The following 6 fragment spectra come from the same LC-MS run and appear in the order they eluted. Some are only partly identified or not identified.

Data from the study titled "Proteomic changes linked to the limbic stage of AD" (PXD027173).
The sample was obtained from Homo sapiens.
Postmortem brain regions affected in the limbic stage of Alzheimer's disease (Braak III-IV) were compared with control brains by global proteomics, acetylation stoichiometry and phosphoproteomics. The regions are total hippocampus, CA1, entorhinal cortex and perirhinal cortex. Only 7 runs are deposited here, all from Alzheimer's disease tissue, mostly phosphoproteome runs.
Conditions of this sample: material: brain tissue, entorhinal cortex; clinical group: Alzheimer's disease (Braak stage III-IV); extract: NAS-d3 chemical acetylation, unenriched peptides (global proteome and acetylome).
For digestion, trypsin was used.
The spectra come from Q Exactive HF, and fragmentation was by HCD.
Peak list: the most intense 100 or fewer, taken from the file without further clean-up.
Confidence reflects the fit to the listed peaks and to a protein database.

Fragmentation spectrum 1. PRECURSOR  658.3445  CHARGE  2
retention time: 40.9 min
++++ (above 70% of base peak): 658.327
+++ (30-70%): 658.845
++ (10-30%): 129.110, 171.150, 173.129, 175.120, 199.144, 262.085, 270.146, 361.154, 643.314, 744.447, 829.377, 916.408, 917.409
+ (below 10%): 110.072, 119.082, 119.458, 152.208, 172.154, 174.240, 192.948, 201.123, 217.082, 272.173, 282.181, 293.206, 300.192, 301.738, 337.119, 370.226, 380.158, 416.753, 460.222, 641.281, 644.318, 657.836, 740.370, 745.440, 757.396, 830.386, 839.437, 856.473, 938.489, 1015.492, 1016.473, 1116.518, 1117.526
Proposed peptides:
#1 TC[+57.0215]VVVAEERPR (very likely)
Chemical formula: C54H94N18O18S
Error: +2.3 ppm
Bond coverage: 6 of 10
Ion assignments:
175.12 → y1
262.09 → b2
272.17 → y2
361.15 → b3
460.22 → b4
740.37 → y6-17
757.40 → y6
839.44 → y7-17
856.47 → y7
938.49 → y8-17
Probable co-eluting peptide: VVTVSGEPEQNR, charge 2, m/z 657.84; its peaks: b2 199.14, b3 300.19, y5 643.31, y7 829.38, y8 916.41

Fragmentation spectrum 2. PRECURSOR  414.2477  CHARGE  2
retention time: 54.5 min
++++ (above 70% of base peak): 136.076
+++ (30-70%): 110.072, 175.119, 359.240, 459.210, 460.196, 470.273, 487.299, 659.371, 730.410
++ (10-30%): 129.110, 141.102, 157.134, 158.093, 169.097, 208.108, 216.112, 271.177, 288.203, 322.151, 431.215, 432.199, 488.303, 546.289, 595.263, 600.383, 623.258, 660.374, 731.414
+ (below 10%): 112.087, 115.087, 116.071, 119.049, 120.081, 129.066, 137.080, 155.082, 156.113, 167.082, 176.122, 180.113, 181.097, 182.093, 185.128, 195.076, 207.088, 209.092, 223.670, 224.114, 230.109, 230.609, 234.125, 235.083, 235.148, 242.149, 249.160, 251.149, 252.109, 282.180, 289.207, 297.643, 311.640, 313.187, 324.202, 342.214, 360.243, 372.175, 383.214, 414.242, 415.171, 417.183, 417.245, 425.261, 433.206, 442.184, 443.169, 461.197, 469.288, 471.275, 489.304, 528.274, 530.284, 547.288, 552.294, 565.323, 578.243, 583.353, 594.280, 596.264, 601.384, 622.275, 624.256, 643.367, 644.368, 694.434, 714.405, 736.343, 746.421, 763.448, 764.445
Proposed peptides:
#1 LALFAHR (very likely)
Chemical formula: C39H62N12O8
Error: -0.6 ppm
Bond coverage: 5 of 6
Taxon: Homo sapiens
Ion assignments:
110.07 → imm(H)
112.09 → imm(R-17)
120.08 → imm(F)
157.13 → a2
158.09 → y1-17
175.12 → y1
176.12 → y1 isotope
185.13 → b2
383.21 → y3
530.28 → y4
643.37 → y5
644.37 → y5 isotope
714.41 → y6

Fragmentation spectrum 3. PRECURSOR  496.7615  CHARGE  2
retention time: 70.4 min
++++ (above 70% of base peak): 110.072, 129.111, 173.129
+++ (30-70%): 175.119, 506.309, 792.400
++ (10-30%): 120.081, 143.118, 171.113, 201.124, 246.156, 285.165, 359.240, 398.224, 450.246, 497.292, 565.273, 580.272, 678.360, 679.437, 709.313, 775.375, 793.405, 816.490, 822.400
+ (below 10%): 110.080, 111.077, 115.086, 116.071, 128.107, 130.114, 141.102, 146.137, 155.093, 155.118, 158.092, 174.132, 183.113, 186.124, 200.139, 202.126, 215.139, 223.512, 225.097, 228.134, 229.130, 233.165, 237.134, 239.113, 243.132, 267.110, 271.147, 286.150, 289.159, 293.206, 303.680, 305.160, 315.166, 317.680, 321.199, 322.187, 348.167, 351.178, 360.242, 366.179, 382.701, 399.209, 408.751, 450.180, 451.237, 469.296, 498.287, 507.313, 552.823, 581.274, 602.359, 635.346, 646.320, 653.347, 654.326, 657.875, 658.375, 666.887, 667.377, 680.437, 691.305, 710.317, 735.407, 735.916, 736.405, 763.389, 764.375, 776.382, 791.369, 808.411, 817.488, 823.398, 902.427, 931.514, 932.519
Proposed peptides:
#1 GKELNEFR (very likely)
Chemical formula: C43H69N13O14
Error: -0.2 ppm
Bond coverage: 5 of 7
Taxon: Homo sapiens
Ion assignments:
120.08 → imm(F)
158.09 → y1-17
175.12 → y1
186.12 → b2
305.16 → y2-17
315.17 → b3
322.19 → y2
565.27 → y4
678.36 → y5

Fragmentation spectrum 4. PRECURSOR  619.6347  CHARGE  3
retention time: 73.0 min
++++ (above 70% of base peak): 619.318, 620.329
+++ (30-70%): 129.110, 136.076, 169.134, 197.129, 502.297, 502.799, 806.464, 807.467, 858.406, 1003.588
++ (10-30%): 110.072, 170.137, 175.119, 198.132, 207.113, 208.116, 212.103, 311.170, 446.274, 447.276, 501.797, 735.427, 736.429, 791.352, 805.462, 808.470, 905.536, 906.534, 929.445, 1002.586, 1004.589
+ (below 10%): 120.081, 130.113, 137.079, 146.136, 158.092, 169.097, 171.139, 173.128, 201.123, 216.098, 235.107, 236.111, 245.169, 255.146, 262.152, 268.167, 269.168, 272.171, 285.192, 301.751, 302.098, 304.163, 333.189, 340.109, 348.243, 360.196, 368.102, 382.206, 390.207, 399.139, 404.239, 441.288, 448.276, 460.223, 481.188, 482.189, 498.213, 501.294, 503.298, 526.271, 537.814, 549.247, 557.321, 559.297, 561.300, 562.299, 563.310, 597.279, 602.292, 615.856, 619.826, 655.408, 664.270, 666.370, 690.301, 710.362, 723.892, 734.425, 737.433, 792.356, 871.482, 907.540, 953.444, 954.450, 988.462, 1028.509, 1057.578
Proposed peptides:
#1 C[+57.0215]THVVINEITQEEER (very likely)
Chemical formula: C76H125N23O29S
Error: +4.8 ppm
Bond coverage: 9 of 14
Taxon: Homo sapiens
Ion assignments:
110.07 → imm(H)
158.09 → y1-17
175.12 → y1
304.16 → y2
399.14 → b3
498.21 → b4
597.28 → b5
690.30 → y5
710.36 → b6
791.35 → y6
792.36 → y6 isotope
953.44 → b8
954.45 → b8 isotope

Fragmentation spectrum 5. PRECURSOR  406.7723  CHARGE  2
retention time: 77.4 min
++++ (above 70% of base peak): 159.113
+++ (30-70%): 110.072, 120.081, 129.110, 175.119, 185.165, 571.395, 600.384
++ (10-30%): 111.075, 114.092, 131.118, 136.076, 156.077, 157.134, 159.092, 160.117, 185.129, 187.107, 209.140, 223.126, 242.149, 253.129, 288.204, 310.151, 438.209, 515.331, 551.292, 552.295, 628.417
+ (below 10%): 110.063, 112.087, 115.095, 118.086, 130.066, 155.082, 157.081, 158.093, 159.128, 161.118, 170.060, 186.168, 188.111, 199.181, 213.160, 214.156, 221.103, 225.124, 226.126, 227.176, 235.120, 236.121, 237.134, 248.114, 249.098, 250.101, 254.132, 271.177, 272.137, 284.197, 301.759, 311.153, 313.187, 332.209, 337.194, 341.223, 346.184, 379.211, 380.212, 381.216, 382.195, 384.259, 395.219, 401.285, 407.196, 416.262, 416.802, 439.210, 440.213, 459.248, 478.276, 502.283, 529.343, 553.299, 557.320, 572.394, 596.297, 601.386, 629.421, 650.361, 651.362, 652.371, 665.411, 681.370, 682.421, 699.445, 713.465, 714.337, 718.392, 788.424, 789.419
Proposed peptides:
#1 VLAQLLR (toss-up)
#2 LQGLILR (long shot)
Ion assignments (best match):
112.09 → imm(R-17)
158.09 → y1-17
175.12 → y1
185.17 → a2
186.17 → a2 isotope
213.16 → b2
271.18 → y2-17
284.20 → b3
288.20 → y2
384.26 → y3-17
401.29 → y3
529.34 → y4
600.38 → y5
601.39 → y5 isotope
713.47 → y6

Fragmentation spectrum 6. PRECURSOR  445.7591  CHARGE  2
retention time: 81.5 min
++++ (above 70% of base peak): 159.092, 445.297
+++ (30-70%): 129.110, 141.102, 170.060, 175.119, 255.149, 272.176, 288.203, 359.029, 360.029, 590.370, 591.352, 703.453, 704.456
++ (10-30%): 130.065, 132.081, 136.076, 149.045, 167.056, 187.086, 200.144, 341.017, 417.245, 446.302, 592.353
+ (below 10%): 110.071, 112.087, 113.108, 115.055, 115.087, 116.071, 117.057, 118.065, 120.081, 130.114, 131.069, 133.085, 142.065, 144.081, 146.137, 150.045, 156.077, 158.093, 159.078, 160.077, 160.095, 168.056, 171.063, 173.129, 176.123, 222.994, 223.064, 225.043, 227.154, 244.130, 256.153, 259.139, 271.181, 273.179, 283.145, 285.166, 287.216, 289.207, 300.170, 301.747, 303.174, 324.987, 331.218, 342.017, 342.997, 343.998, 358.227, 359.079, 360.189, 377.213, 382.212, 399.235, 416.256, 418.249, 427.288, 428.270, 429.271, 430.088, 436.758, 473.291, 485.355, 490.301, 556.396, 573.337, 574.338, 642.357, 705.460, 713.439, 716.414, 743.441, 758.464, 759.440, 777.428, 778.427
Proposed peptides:
#1 LWTLTTR (likely)
Ion assignments:
112.09 → imm(R-17)
158.09 → y1-17
159.09 → imm(W)
160.10 → imm(W) isotope
175.12 → y1
176.12 → y1 isotope
259.14 → y2-17
272.18 → a2
273.18 → a2 isotope
300.17 → b2
360.19 → y3-17
377.21 → y3
436.76 → precursor-18^2+
490.30 → y4
573.34 → y5-18
574.34 → y5-18 isotope
591.35 → y5
592.35 → y5 isotope
777.43 → y6
778.43 → y6 isotope